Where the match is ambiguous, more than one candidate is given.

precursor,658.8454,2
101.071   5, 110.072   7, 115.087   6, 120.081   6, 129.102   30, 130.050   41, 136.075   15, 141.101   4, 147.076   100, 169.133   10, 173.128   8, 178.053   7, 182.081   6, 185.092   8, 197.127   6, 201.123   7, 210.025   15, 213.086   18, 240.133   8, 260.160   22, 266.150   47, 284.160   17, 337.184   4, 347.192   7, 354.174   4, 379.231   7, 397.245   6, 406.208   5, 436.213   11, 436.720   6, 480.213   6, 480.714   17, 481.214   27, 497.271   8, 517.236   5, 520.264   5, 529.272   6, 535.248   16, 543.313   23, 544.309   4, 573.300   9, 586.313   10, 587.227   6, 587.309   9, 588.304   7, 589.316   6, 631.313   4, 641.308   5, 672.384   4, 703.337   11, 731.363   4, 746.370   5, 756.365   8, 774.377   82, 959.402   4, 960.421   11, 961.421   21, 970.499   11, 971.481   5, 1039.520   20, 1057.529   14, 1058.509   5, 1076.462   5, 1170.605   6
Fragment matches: 147.076 = y1; 260.160 = y2; 347.192 = y3; 543.313 = y5; 406.208 = b4; 535.248 = b5; 703.337 = b7; 774.377 = b8; 436.213 = b9^2; 970.499 = b10; 1057.529 = b11; 529.272 = b11^2; 1170.605 = b12; 130.050 = y1-NH3; 517.236 = b5-H2O; 756.365 = b8-H2O; 1039.520 = b11-H2O; 520.264 = b11-H2O^2; 169.133 = int. PV-CO; 173.128 = int. SI-CO; 197.127 = int. PV; 201.123 = int. SI; 240.133 = int. PAA; 266.150 = int. PVS-H2O; 284.160 = int. PVS; 337.184 = int. PAAP; 397.245 = int. PVSI; 101.071 = Q immonium; 136.075 = Y immonium
Assignment: GGYKEPAAPVSIQ 0.99
Mods: none; Molecular formula: C59H93N15O19; Calculated mass: 1315.6772 Da; Share of listed intensity explained: 63%; Bonds covered: 8 of 12; Protein: LIM and SH3 domain protein 1 (LASP1, Q14847); Position in protein: 184-196; Protein's organism: Homo sapiens; Observed mass: 1315.676 Da; Order not shown by the fragments: G1-K4, P6-A7

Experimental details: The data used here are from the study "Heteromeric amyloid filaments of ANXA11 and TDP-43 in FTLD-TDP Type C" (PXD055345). Sampled organism(s): Homo sapiens. The sample: material: prefrontal cortex, sarkosyl-insoluble filament extract; clinical group: FTLD-TDP type C; extract: sarkosyl-insoluble, chymotrypsin digest; fraction: 2. The peptides come from proteins digested with chymotrypsin. Setup: Q Exactive Plus, HCD.